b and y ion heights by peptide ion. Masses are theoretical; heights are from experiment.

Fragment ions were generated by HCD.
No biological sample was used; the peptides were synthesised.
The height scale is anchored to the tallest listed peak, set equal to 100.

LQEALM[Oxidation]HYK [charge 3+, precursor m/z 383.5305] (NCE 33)
  147.113 : 78 = y1
  242.150 : 21 = b2
  297.639 : 7 = y4²⁺
  310.176 : 100 = y2
  354.181 : 11 = y5²⁺
  371.193 : 7 = b3
  389.699 : 13 = y6²⁺
  442.230 : 11 = b4
  447.235 : 85 = y3
  555.314 : 15 = b5
  594.270 : 55 = y4
  707.354 : 20 = y5
  778.392 : 18 = y6

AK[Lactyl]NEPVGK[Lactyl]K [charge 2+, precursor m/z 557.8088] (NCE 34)
  147.113 : 83 = y1
  272.160 : 51 = b2
  347.229 : 21 = y2
  386.203 : 20 = b3
  404.250 : 34 = y3
  503.319 : 7 = y4
  515.246 : 9 = b4
  522.290 : 5 = y8²⁺
  600.372 : 100 = y5
  729.414 : 19 = y6
  843.457 : 86 = y7

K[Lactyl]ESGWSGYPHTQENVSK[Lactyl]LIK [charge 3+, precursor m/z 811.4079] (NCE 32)
  147.113 : 58 = y1
  187.144 : 5 = y3²⁺
  260.197 : 15 = y2
  330.166 : 96 = b2
  373.281 : 8 = y3
  374.169 : 10 = b6²⁺
  417.198 : 35 = b3
  474.219 : 10 = b4
  573.397 : 6 = y4
  660.299 : 16 = b5
  660.429 : 19 = y5
  733.404 : 57 = y12²⁺
  747.331 : 5 = b6
  804.352 : 23 = b7
  814.936 : 7 = y13²⁺
  837.363 : 2 = b14²⁺
  843.446 : 16 = y14²⁺
  873.540 : 6 = y7
  886.897 : 3 = b15²⁺
  886.963 : 35 = y15²⁺
  967.416 : 3 = b8
  980.002 : 14 = y16²⁺
  1002.583 : 14 = y8
  1008.513 : 12 = y17²⁺
  1030.471 : 2 = b17²⁺
  1052.029 : 100 = y18²⁺
  1064.468 : 6 = b9
  1116.550 : 29 = y19²⁺
  1130.642 : 5 = y9
  1231.689 : 12 = y10
  1368.748 : 4 = y11
  1465.801 : 28 = y12
  1628.864 : 1 = y13

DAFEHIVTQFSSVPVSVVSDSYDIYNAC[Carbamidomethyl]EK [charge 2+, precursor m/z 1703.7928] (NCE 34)
  276.155 : 24 = y2
  507.223 : 27 = y4
  600.241 : 100 = b5
  713.325 : 79 = b6
  784.329 : 50 = y6
  812.394 : 32 = b7

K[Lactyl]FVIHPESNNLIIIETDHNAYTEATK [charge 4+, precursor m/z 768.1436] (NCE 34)
  147.113 : 66 = y1
  248.160 : 59 = y2
  319.198 : 35 = y3
  348.192 : 64 = b2
  447.260 : 73 = b3
  462.253 : 9 = b7²⁺
  517.749 : 27 = y9²⁺
  549.288 : 20 = y5
  562.790 : 25 = b9²⁺
  619.812 : 86 = b10²⁺
  625.786 : 31 = y11²⁺
  676.354 : 36 = b11²⁺
  690.307 : 55 = y12²⁺
  697.403 : 73 = b5
  712.351 : 18 = y6
  746.849 : 100 = y13²⁺
  783.388 : 25 = y7
  789.438 : 13 = b13²⁺
  791.724 : 14 = y21³⁺
  803.391 : 81 = y14²⁺
  859.933 : 45 = y15²⁺
  897.431 : 50 = y8
  923.499 : 12 = b7
  1010.531 : 9 = b8
  1034.490 : 43 = y9
  1124.573 : 33 = b9
  1149.517 : 14 = y10
  1187.082 : 13 = y21²⁺
  1238.616 : 76 = b10
  1250.565 : 31 = y11
  1351.700 : 41 = b11
  1379.607 : 45 = y12
  1492.691 : 34 = y13
  1605.776 : 24 = y14

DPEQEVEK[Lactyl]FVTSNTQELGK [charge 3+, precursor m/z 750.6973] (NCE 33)
  147.113 : 30 = y1
  204.134 : 21 = y2
  213.087 : 18 = b2
  317.218 : 18 = y3
  342.130 : 11 = b3
  446.261 : 11 = y4
  470.188 : 19 = b4
  514.233 : 15 = b8²⁺
  599.231 : 43 = b5
  675.367 : 17 = y6
  698.299 : 42 = b6
  789.410 : 20 = y7
  827.342 : 56 = b7
  876.442 : 43 = y8
  977.490 : 100 = y9
  1027.458 : 71 = b8
  1076.558 : 36 = y10
  1174.526 : 16 = b9

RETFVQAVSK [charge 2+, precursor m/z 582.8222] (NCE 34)
  147.113 : 33 = y1
  234.145 : 89 = y2
  286.151 : 3 = b2
  317.171 : 22 = b5²⁺
  333.213 : 16 = y3
  381.201 : 27 = b6²⁺
  387.199 : 1 = b3
  404.250 : 12 = y4
  416.719 : 19 = b7²⁺
  509.769 : 2 = b9²⁺
  532.309 : 3 = y5
  534.267 : 30 = b4
  633.336 : 51 = b5
  761.394 : 55 = b6
  832.431 : 100 = b7
  879.493 : 2 = y8
  931.500 : 58 = b8
  1008.536 : 2 = y9
  1018.532 : 20 = b9

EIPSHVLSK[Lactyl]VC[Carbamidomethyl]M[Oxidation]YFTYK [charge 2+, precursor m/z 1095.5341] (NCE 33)
  147.113 : 59 = y1
  243.134 : 47 = b2
  310.176 : 100 = y2
  411.224 : 83 = y3
  558.292 : 52 = y4
  564.278 : 49 = b5
  663.346 : 57 = b6
  721.356 : 40 = y5
  776.430 : 24 = b7
  863.462 : 14 = b8
  1063.578 : 16 = b9
  1162.647 : 24 = b10

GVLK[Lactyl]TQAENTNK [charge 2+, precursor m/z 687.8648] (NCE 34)
  147.113 : 20 = y1
  157.097 : 24 = b2
  261.156 : 7 = y2
  270.181 : 12 = b3
  362.203 : 12 = y3
  470.297 : 5 = b4
  476.246 : 46 = y4
  605.289 : 15 = y5
  676.326 : 22 = y6
  804.385 : 20 = y7
  905.432 : 100 = y8
  1105.548 : 29 = y9
  1218.632 : 12 = y10

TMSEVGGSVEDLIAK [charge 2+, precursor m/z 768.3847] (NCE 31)
  147.113 : 14 = y1
  218.150 : 28 = y2
  233.095 : 54 = b2
  320.127 : 19 = b3
  331.234 : 9 = y3
  394.232 : 5 = y7²⁺
  444.318 : 12 = y4
  449.170 : 19 = b4
  544.303 : 2 = y11²⁺
  548.238 : 7 = b5
  559.345 : 10 = y5
  605.260 : 4 = b6
  652.341 : 4 = y13²⁺
  688.388 : 21 = y6
  749.313 : 1 = b8
  787.456 : 5 = y7
  874.488 : 6 = y8
  931.509 : 34 = y9
  988.531 : 100 = y10
  1087.599 : 36 = y11
  1216.642 : 12 = y12
  1303.674 : 25 = y13

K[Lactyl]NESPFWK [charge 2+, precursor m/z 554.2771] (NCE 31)
  147.113 : 100 = y1
  289.160 : 2 = y4²⁺
  315.166 : 25 = b2
  333.192 : 25 = y2
  444.209 : 26 = b3
  480.261 : 7 = y3
  531.241 : 4 = b4
  577.313 : 33 = y4
  664.345 : 32 = y5
  775.362 : 27 = b6
  793.388 : 29 = y6
  907.431 : 20 = y7
  961.441 : 12 = b7

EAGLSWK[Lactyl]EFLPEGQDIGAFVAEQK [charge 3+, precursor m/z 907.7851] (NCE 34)
  147.113 : 13 = y1
  201.087 : 8 = b2
  258.108 : 14 = b3
  275.171 : 26 = y2
  371.193 : 4 = b4
  404.214 : 15 = y3
  458.225 : 7 = b5
  475.251 : 52 = y4
  574.320 : 23 = y5
  644.304 : 4 = b6
  721.388 : 29 = y6
  744.870 : 31 = y14²⁺
  792.425 : 28 = y7
  801.412 : 5 = y15²⁺
  844.420 : 11 = b7
  849.446 : 100 = y8
  939.468 : 2 = y17²⁺
  962.531 : 32 = y9
  973.463 : 15 = b8
  1074.518 : 3 = b19²⁺
  1077.557 : 32 = y10
  1120.531 : 17 = b9
  1205.616 : 7 = y11
  1232.623 : 13 = y21²⁺
  1233.615 : 16 = b10
  1262.638 : 26 = y12
  1296.653 : 1 = y23²⁺
  1330.668 : 72 = b11
  1391.680 : 7 = y13
  1488.733 : 25 = y14

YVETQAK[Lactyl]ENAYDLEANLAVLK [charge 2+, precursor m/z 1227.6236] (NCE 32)
  147.113 : 38 = y1
  260.197 : 86 = y2
  263.139 : 80 = b2
  359.265 : 40 = y3
  392.182 : 72 = b3
  430.302 : 72 = y4
  493.229 : 77 = b4
  543.386 : 40 = y5
  621.288 : 29 = b5
  657.429 : 43 = y6
  692.325 : 56 = b6
  728.466 : 100 = y7
  799.373 : 3 = b13²⁺
  857.509 : 40 = y8
  863.894 : 9 = b14²⁺
  892.441 : 42 = b7
  899.413 : 7 = b15²⁺
  970.593 : 45 = y9
  1021.484 : 13 = b8
  1048.495 : 13 = b18²⁺
  1085.620 : 31 = y10
  1135.527 : 2 = b9
  1154.571 : 3 = b20²⁺
  1206.564 : 14 = b10
  1248.683 : 36 = y11
  1319.721 : 18 = y12
  1433.763 : 58 = y13
  1484.654 : 1 = b12
  1562.806 : 73 = y14
  1726.781 : 3 = b14
  1762.922 : 15 = y15
  1833.959 : 31 = y16